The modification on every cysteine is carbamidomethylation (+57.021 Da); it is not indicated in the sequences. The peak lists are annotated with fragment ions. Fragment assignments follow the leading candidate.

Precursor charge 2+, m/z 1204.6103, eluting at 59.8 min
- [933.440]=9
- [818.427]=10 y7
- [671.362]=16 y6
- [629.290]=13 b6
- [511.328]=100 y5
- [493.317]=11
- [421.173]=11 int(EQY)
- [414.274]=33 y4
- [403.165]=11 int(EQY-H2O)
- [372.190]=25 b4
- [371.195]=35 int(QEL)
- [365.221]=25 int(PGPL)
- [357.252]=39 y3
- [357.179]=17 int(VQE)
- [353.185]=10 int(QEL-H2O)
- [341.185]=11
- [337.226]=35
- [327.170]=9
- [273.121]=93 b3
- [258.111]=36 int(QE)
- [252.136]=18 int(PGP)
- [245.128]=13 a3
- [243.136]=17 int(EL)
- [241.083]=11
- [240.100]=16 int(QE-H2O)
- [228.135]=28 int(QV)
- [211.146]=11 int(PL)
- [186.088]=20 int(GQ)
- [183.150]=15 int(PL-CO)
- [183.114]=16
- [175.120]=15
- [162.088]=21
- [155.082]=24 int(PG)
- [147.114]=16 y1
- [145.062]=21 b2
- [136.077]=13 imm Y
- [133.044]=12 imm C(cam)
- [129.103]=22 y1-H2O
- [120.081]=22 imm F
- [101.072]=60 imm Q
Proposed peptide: SGQVQELIEQYLSDFCPGPLK - 99%
Mods: only the fixed ones | Chemical formula: C107H166N26O35S | Share of listed intensity explained: 85% | Bond coverage: 10 of 20 | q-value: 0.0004 | Precursor neutral mass: 2407.206 Da

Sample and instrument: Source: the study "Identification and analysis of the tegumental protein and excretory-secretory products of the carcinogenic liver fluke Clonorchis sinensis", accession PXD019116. The study covers Rattus norvegicus and Clonorchis sinensis. Experimental condition: time: adult stage. Enzyme: trypsin. Analysis was carried out on LTQ Orbitrap Elite.